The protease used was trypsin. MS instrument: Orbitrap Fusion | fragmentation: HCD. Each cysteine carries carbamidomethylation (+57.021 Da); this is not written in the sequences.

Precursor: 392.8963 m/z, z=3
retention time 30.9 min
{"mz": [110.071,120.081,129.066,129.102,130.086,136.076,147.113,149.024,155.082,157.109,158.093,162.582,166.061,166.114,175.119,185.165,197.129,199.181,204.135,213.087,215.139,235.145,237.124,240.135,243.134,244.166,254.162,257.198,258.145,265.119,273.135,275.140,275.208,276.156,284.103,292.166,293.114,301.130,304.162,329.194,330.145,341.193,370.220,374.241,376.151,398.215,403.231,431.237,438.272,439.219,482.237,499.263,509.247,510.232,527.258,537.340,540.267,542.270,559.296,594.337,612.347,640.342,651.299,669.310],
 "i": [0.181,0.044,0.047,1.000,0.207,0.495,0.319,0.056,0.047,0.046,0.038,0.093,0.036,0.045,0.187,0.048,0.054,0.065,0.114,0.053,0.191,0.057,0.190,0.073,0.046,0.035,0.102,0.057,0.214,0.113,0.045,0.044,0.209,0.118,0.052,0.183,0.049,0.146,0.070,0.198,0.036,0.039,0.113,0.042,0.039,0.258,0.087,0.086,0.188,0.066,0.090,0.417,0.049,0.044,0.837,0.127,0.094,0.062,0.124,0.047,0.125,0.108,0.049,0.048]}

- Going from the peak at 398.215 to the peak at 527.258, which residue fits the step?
  The step is 129.043; glutamate (E) has residue mass 129.043 and matches it.

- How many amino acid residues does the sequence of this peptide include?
  10 residues long.

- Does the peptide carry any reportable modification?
  No modification to report.

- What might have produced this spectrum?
  RPSGEIVYKK - 0.99

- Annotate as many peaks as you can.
  y1 147.113
y2 275.208
y3 438.272
y4 537.340
b2 254.162
b3 341.193
b4 398.215
b5 527.258
b6 640.342
y1-H2O 129.102
y1-NH3 130.086
y2-H2O 257.198
b5-H2O 509.247
b5-NH3 510.232
a4 370.220
a5 499.263
a6 612.347
immonium Y 136.076

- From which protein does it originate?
  DUF1385 domain-containing protein (HMPREF0397_0943, D5RCK8), residues 31 to 40.